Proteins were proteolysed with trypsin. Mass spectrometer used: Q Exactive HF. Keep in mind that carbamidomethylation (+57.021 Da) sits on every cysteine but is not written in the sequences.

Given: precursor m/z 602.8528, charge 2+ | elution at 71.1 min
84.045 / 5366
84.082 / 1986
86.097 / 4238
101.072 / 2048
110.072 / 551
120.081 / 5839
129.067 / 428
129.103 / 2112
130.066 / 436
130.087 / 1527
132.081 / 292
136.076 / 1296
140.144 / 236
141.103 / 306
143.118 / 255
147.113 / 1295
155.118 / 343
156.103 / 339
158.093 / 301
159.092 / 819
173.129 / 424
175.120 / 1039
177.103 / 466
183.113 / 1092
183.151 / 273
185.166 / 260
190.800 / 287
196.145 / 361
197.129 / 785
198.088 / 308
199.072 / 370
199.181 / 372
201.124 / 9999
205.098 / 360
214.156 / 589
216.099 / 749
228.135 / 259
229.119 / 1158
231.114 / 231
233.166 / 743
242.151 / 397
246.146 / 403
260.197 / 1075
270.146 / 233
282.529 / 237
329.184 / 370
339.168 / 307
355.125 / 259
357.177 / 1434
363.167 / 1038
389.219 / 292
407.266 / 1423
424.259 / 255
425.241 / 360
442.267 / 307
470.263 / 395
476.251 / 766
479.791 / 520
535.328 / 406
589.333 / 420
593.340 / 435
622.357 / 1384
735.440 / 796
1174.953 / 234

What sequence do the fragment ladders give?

The 2+ precursor ion, m/z 602.8528, has neutral mass 1203.691 Da.

y ions: C-terminus first, starting mass water plus a proton (19.018):
y1 147.113: +128.095 = K
y2 260.197: +113.084 = L/I
y3 407.266: +147.069 = F
y4 535.328: +128.062 = Q
y5 622.357: +87.029 = S
y6 735.440: +113.083 = L/I
From the final y ion to the full peptide (MH+): 469.26 = an unread stretch

With a proton (1.007) as the starting point, the b ladder from the N-terminus reads:
b2 229.119: +228.112 = a gap that fits D + L/I, or E + V, or M + P (order open)
b3 357.177: +128.058 = Q
b4 470.263: +113.086 = L/I

Sequence with mass gaps: <228.112>QLLSQFLK. I and L are not distinguished.

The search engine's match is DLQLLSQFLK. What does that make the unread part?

DL accounts for the 228.112 gap (calc. 228.111).
Its calculated mass is 1203.686 Da, and the precursor gives 1203.691.

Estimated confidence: near certain, 99%
Matched peaks: 84.045 Q-NH3 immonium, 84.082 K-NH3 immonium, 86.097 L/I immonium, 101.072 Q immonium, 120.081 F immonium, 129.103 y1-H2O, 130.087 y1-NH3, 147.113 y1, 198.088 int SQ-H2O, 201.124 a2, 214.156 int LQ-CO, 216.099 int SQ, 229.119 b2, 242.151 int LQ, 260.197 y2, 329.184 a3, 339.168 b3-H2O, 357.177 b3, 363.167 int SQF, 389.219 int QFL, 407.266 y3, 442.267 a4, 470.263 b4, 476.251 int LSQF, 479.791 y8-H2O++, 535.328 y4, 622.357 y5, 735.440 y6